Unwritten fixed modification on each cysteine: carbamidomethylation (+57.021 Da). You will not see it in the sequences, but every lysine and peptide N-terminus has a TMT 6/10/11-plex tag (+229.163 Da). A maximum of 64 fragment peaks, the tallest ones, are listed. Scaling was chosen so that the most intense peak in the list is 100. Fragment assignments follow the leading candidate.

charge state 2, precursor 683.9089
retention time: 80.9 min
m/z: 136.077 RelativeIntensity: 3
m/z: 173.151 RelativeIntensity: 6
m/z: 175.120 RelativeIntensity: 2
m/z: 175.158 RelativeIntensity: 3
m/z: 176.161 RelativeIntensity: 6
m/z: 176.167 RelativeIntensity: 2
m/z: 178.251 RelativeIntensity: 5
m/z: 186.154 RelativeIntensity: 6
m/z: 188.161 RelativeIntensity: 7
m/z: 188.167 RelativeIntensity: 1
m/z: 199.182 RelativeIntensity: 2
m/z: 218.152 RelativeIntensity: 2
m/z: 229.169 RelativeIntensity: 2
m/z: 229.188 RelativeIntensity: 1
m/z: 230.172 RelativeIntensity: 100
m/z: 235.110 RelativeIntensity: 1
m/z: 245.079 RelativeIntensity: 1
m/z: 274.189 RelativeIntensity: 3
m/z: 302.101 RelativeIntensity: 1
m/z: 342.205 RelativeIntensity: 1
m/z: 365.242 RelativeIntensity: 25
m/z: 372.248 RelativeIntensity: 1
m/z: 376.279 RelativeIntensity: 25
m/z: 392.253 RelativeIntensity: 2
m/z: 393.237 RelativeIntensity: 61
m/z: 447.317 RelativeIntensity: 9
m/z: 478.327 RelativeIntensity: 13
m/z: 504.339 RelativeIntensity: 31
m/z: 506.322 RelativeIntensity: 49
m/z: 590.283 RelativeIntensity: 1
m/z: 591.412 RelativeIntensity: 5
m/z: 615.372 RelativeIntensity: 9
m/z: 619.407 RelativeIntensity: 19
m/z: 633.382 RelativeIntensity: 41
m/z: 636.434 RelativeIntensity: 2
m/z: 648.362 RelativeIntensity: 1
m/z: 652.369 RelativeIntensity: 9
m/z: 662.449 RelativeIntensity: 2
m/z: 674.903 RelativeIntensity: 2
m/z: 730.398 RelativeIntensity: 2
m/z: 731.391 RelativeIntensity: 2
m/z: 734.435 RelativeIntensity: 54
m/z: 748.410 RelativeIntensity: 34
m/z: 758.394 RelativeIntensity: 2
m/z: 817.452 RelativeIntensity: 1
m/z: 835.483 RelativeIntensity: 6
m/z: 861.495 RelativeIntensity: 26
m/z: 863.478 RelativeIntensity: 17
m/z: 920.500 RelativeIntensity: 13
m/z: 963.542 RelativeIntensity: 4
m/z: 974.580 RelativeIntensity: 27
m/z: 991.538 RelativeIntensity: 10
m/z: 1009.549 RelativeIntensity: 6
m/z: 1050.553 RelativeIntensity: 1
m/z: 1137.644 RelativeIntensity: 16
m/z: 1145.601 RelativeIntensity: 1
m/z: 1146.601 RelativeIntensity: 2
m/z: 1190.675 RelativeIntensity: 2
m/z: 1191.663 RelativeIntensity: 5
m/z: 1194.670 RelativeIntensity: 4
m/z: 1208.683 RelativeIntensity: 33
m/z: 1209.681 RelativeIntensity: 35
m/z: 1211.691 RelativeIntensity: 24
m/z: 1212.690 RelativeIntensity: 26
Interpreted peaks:
376.279: y1 +K
447.317: y2 +A
504.339: y3 +G
633.382: y4 +E
748.410: y5 +D
861.495: y6 +I
974.580: y7 +L
393.237: b1 +Y
506.322: b2 +L
619.407: b3 +I
734.435: b4 +D
863.478: b5 +E
920.500: b6 +G
991.538: b7 +A
615.372: y4-H2O
730.398: y5-H2O
365.242: a1
478.327: a2
591.412: a3
835.483: a5
963.542: a7
674.903: precursor-H2O 2+
245.079: int DE
302.101: int DEG
342.205: int LID
136.077: imm Y
230.172: cleaved tag
Interpretation: YLIDEGAK
Chance of being right: 99%
Formula: C57[13C]8H105N11[15N]2O18
Error: +9.0 ppm
Explained intensity: 72%
Cleavages seen: 7 of 7
Source protein: Phosphoglycerate kinase (pgk, B8FXW2)
Species: Desulfitobacterium hafniense
Residues whose order the peaks leave open: none

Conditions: The sample derives from Desulfitobacterium hafniense DCB-2. Sample details: strain: DCB-2; material: cells; extract: OFF-Gel peptide fraction; fraction: 02. Peptides were produced with trypsin as the protease. Acquired on Orbitrap Fusion Lumos with HCD.